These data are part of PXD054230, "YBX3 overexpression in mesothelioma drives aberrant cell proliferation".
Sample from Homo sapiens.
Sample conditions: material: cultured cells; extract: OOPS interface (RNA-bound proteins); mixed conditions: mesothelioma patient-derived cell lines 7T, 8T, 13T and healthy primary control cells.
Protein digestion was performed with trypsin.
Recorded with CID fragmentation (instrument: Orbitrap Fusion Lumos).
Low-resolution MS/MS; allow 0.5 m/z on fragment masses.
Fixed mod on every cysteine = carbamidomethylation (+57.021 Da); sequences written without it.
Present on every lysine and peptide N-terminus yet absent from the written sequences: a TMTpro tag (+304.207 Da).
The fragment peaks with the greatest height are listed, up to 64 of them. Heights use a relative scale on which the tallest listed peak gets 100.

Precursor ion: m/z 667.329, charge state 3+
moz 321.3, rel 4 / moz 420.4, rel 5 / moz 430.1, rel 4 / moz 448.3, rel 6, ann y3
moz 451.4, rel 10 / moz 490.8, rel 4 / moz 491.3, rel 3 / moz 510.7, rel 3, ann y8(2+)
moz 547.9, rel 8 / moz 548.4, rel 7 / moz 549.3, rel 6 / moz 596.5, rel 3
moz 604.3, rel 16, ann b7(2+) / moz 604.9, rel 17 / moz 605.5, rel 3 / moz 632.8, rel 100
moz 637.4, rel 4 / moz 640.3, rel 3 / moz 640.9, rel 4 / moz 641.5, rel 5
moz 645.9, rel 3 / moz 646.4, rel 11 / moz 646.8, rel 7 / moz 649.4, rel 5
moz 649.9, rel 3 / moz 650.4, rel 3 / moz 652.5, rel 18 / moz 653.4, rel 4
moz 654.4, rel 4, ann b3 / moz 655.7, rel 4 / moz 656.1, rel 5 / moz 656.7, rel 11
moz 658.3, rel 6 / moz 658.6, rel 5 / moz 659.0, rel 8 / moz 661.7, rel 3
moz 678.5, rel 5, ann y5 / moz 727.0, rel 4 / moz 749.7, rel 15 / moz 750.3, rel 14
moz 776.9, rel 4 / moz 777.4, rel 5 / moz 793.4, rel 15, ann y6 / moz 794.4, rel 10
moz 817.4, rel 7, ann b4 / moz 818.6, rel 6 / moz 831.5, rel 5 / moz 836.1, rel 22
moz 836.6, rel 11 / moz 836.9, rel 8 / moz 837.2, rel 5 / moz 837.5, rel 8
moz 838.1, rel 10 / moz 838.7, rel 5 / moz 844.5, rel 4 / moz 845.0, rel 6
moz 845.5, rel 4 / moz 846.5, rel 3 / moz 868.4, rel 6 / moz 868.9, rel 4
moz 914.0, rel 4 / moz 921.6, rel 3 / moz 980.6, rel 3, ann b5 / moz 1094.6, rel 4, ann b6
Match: VYSYYNLDETCIR - good, 90%
Chemical formula: C83[13C]7H135N19[15N]2O28S
Theoretical neutral mass: 1998.9682 Da
Intensity explained: 12%
Protein's organism: Bos taurus